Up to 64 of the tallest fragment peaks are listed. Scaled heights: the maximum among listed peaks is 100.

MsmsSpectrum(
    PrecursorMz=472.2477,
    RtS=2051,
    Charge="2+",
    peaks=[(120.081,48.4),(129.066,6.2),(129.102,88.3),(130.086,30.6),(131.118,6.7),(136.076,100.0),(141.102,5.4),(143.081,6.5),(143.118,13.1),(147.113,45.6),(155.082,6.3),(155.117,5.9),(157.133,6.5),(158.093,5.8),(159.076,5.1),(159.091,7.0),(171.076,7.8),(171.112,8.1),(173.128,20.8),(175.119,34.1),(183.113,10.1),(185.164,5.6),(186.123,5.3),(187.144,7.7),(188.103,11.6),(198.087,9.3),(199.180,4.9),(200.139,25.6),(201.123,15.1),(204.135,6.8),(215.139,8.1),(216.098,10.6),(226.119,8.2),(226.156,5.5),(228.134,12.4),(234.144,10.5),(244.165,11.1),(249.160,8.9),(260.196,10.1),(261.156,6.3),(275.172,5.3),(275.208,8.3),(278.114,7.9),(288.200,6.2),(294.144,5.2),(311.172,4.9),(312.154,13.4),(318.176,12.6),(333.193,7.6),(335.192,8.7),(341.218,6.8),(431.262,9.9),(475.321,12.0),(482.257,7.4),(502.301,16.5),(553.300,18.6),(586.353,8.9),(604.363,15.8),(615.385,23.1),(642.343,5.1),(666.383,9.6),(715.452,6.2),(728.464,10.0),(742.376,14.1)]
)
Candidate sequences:
1. GGYLAFTSK: 99%
Modifications: none
Molecular formula: C44H66N10O13
Share of listed intensity explained: 42%
Bond coverage: 6 of 8
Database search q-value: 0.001
Observed mass: 942.481 Da
Order taken from the database: G1-Y3
Matched peaks: 120.081 is immonium F | 129.102 is y1-H2O | 130.086 is y1-NH3 | 136.076 is immonium Y | 147.113 is y1 | 234.144 is y2 | 278.114 is b3 | 335.192 is y3 | 482.257 is y4 | 553.300 is y5 | 666.383 is y6
Probable co-eluting peptide: NTILALGGGK/2 at m/z 472.28, with 204.135 is y2 | 216.098 is b2 | 261.156 is y3 | 318.176 is y4 | 431.262 is y5 | 502.301 is y6 | 615.385 is y7 | 728.464 is y8

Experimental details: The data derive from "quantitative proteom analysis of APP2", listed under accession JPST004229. The material is from Arabidopsis thaliana. Digest: trypsin. Fragment spectra were generated by HCD and measured on Orbitrap Exploris 480.